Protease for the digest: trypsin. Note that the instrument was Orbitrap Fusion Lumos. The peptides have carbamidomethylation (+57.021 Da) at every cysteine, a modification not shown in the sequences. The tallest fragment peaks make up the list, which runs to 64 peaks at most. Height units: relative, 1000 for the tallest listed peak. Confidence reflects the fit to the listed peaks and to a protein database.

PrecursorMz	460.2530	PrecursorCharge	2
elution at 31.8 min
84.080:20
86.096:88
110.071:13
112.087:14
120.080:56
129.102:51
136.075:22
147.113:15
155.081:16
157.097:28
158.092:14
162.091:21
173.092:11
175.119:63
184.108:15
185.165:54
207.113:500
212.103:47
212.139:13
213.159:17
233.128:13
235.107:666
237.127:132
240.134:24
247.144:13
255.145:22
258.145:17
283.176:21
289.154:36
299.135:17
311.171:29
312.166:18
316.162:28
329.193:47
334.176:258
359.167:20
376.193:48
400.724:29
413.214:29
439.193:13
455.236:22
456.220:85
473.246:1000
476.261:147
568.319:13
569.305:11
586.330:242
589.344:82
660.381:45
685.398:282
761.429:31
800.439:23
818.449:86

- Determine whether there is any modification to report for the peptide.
  The answer is no.

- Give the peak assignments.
    175.119 y1
  376.193 y4
  473.246 y5
  237.127 y5^2
  586.330 y6
  685.398 y7
  235.107 b2
  334.176 b3
  158.092 y1-NH3
  359.167 y4-NH3
  455.236 y5-H2O
  456.220 y5-NH3
  568.319 y6-H2O
  569.305 y6-NH3
  316.162 b3-H2O
  207.113 a2
  155.081 int(PG)
  185.165 int(VI-CO)
  212.103 int(PGG)
  213.159 int(VI)
  247.144 int(FV)
  299.135 int(PGGS)
  86.096 imm L/I
  112.087 imm R-NH3
  120.080 imm F

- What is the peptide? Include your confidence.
  1. SFVIPGGSR (99%)
Likely co-fragmented peptide: VGTAIFGPR (2+, m/z 459.26): b2 157.097, b3 258.145, y3 329.193, y4 476.261, y5 589.344, y6 660.381, y7 761.429, y8 818.449